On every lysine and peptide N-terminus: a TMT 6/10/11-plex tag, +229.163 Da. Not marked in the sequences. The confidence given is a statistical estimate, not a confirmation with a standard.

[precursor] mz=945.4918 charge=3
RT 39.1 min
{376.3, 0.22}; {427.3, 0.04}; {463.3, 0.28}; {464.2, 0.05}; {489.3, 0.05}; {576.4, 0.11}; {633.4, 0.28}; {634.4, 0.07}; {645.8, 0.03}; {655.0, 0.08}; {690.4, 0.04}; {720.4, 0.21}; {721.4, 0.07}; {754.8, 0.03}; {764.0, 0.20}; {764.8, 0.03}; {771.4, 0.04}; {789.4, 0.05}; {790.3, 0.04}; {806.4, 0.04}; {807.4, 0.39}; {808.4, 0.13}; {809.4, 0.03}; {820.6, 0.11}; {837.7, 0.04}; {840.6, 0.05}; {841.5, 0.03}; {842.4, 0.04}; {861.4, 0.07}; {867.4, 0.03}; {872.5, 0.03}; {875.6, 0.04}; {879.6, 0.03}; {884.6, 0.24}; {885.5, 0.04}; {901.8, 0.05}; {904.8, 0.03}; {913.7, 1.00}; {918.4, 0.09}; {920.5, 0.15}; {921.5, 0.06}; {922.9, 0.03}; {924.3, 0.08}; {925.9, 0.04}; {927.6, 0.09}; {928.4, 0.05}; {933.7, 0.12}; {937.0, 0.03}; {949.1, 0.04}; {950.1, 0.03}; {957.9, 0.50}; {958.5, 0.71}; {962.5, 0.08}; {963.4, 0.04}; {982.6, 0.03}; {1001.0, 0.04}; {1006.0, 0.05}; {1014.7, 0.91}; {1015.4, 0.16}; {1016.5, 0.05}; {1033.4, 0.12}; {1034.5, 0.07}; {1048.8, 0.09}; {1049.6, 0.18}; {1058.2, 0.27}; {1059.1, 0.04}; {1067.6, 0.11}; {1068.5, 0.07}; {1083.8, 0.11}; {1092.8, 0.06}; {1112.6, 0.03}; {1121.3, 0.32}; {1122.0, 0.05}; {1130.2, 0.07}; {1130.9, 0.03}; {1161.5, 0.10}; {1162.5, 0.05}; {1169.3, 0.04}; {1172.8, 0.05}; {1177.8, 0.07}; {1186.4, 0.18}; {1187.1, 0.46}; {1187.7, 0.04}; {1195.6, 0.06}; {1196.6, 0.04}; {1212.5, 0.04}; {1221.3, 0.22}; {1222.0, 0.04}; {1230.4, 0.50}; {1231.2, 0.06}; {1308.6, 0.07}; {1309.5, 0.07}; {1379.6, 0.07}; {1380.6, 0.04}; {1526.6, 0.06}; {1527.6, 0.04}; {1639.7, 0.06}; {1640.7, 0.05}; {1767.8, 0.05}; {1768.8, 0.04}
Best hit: VAM(diox)QDATAQMAM(ox)LQFISSGLSK, tentative; or VAMQDATAQM(diox)AM(ox)LQFISSGLSK, doubtful; or VAM(diox)QDATAQM(ox)AMLQFISSGLSK, doubtful
Measured neutral mass: 2833.454 Da
Assignments for the leading candidate: y1 +K = 376.3, y2 +S = 463.3, y3 +L = 576.4, y4 +G = 633.4, y5 +S = 720.4, y6 +S = 807.4, y7 +I = 920.5, y8 +F = 1067.6, y9 +Q = 1195.6, b5 = 806.4, b10 = 1308.6, b11 +A = 1379.6, b11 2+ = 690.4, b12 +M(ox) = 1526.6, b13 +L = 1639.7, b14 +Q = 1767.8, b15 2+ +F = 957.9, b16 2+ +I = 1014.7, b17 2+ +S = 1058.2, b20 2+ +SGL = 1187.1, b21 2+ +S = 1230.4, b17-H2O 2+ = 1048.8, b19-H2O 2+ = 1121.3, b21-H2O 2+ = 1221.3, b12 2+ or y12 2+ = 764.0, b13 2+ or y13-H2O 2+ = 820.6, b14 2+ or y14-H2O 2+ = 884.6, b8 or y8-H2O = 1049.6, y2 iso1 = 464.2, y4 iso1 = 634.4, y5 iso1 = 721.4, y6 iso1 = 808.4, y7 iso1 = 921.5, y8 iso1 = 1068.5, y9 iso1 = 1196.6, b10 iso1 = 1309.5, b11 iso1 = 1380.6, b12 iso1 = 1527.6, b13 iso1 = 1640.7, b14 iso1 = 1768.8

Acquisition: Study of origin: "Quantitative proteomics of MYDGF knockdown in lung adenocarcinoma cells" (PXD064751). Derived from Homo sapiens. Cleavage enzyme: trypsin. Instrument: Orbitrap Fusion Lumos; fragmentation: CID. Fragment masses are of low resolution, good to about 0.5 m/z.